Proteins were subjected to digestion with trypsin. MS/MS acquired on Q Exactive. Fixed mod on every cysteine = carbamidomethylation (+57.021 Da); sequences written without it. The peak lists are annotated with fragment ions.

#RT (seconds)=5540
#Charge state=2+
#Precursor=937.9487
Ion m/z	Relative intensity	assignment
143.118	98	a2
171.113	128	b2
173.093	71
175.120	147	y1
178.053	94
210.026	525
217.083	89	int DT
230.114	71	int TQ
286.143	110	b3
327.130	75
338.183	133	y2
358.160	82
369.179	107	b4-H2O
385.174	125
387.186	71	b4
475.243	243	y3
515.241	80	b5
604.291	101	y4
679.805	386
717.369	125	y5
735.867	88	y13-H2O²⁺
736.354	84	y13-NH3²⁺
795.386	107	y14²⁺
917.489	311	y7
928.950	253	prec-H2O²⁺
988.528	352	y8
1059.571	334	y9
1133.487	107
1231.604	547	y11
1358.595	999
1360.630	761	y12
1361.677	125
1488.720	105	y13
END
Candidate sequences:
1. AVDTQEGDAASLLEHYR: 99%
Mass error: +1.2 ppm | Share of listed intensity explained: 63% | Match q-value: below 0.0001 | Observed mass: 1873.883 Da